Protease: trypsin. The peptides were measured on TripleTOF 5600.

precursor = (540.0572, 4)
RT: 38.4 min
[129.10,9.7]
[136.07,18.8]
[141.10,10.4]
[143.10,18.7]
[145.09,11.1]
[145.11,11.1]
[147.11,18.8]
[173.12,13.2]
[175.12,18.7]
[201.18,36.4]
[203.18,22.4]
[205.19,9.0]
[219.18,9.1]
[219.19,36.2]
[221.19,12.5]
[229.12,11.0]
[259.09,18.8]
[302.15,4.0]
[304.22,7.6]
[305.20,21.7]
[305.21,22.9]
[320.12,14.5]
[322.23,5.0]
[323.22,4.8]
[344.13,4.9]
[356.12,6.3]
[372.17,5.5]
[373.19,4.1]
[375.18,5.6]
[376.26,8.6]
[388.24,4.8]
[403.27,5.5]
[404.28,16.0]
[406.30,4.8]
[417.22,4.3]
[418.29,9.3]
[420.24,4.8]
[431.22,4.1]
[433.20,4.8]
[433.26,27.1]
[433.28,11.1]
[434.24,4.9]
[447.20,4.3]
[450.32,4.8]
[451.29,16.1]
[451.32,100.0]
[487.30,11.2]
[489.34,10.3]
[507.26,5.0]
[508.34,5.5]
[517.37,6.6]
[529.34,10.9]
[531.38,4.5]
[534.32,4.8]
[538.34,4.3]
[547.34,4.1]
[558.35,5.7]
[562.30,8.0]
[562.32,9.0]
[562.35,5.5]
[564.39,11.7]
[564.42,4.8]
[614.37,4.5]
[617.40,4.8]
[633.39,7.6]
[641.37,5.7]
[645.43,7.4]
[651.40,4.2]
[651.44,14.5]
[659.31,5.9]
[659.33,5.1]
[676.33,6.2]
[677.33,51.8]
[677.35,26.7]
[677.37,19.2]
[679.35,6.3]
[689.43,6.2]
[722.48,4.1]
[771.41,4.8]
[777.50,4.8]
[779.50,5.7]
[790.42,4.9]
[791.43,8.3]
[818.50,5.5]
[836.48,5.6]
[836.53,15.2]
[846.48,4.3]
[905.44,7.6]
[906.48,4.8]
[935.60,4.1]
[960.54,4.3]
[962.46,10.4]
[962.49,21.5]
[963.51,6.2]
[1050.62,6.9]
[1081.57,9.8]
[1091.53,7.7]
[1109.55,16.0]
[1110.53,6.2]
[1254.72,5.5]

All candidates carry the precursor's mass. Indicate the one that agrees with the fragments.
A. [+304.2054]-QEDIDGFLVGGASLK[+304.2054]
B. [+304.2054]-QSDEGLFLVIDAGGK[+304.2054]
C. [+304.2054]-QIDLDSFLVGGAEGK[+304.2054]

[+304.2054]-QEDIDGFLVGGASLK[+304.2054], choice A.

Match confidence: 0.99
Assigned peaks: 451.32 [y1] | 564.39 [y2] | 651.44 [y3] | 722.48 [y4] | 779.50 [y5] | 935.60 [y7] | 433.26 [b1] | 562.32 [b2] | 677.35 [b3] | 790.42 [b4] | 905.44 [b5] | 962.49 [b6] | 1109.55 [b7] | 818.50 [y6-H2O] | 659.33 [b3-H2O] | 1091.53 [b7-H2O] | 534.32 [a2]